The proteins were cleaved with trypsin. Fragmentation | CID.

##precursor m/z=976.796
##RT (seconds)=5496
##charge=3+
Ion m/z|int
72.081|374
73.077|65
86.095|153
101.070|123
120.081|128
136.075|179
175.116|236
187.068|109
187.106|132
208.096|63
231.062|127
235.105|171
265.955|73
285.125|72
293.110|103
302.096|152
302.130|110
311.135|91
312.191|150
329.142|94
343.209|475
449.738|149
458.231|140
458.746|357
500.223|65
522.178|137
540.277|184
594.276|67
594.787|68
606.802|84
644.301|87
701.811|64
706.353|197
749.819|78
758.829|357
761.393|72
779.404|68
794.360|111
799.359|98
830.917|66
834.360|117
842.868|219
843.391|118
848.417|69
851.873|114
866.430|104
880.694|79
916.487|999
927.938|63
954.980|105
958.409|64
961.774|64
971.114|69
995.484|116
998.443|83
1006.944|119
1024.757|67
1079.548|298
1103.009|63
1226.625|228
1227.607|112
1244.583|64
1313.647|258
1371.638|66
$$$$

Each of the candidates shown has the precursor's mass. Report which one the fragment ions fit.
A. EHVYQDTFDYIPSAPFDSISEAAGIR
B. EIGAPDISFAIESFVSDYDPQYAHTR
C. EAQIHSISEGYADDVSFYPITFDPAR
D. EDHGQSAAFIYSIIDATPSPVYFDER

C; EAQIHSISEGYADDVSFYPITFDPAR.

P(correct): 0.99
Peak labels: 175.116 -> y1; 343.209 -> y3; 458.231 -> y4; 706.353 -> y6; 916.487 -> y8; 458.746 -> y8^2; 1079.548 -> y9; 540.277 -> y9^2; 1226.625 -> y10; 1313.647 -> y11; 329.142 -> b3; 779.404 -> b7; 866.430 -> b8; 995.484 -> b9; 758.829 -> b14^2; 851.873 -> b16^2; 1006.944 -> b18^2; 449.738 -> y8-18^2; 311.135 -> b3-18; 761.393 -> b7-18; 848.417 -> b8-18; 749.819 -> b14-18^2; 799.359 -> b15-18^2; 842.868 -> b16-18^2; 998.443 -> b18-17^2; 1103.009 -> b20-18^2; 971.114 -> prec-17^3; 187.106 -> VS internal; 231.062 -> DD internal; 235.105 -> YA internal; 302.096 -> ADD internal; 312.191 -> PIT internal; 72.081 -> V immonium; 86.095 -> L/I immonium; 101.070 -> Q immonium; 120.081 -> F immonium; 136.075 -> Y immonium